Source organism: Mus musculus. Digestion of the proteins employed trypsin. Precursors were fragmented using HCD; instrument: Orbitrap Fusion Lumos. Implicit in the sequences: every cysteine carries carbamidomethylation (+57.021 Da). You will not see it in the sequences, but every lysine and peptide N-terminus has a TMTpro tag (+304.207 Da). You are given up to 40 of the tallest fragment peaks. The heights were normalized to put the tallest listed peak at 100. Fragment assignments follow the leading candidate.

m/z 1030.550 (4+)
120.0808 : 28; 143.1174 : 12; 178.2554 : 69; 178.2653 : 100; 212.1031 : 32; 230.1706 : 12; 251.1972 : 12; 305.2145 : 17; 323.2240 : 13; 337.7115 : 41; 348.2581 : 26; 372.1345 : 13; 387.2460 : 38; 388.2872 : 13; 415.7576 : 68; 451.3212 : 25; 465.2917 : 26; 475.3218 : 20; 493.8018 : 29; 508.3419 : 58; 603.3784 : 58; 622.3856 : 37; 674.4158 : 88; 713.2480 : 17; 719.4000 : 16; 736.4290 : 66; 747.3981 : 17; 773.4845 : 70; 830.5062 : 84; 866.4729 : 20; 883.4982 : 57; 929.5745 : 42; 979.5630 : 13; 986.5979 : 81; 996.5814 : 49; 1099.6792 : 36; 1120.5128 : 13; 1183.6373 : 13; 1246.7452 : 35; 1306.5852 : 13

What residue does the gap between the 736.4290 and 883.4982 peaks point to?
Between the peaks lies a gap of 147.0692, matching phenylalanine (F), for which the residue mass is 147.0684.

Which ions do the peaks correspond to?
451.3212 -> y1, 508.3419 -> y2, 622.3856 -> y3, 736.4290 -> y4, 883.4982 -> y5, 996.5814 -> y6, 475.3218 -> b2, 603.3784 -> b3, 674.4158 -> b4, 773.4845 -> b5, 830.5062 -> b6, 929.5745 -> b7, 986.5979 -> b8, 1099.6792 -> b9, 1246.7452 -> b10, 1183.6373 -> b20^2, 719.4000 -> y4-NH3, 866.4729 -> y5-NH3, 979.5630 -> y6-NH3, 212.1031 -> internal PN, 372.1345 -> internal PNC, 120.0808 -> immonium F, 305.2145 -> tag ion

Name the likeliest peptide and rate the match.
GLQAVGVGIFPNLGLVNHDCWPNCTVIFNNGK
Confidence: 99%

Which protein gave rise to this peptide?
Isoform 2 of Histone-lysine N-methyltransferase Smyd1 (Smyd1, P97443-2), residues 189 to 220.

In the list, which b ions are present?
b2, b3, b4, b5, b6, b7, b8, b9, b10 and b20.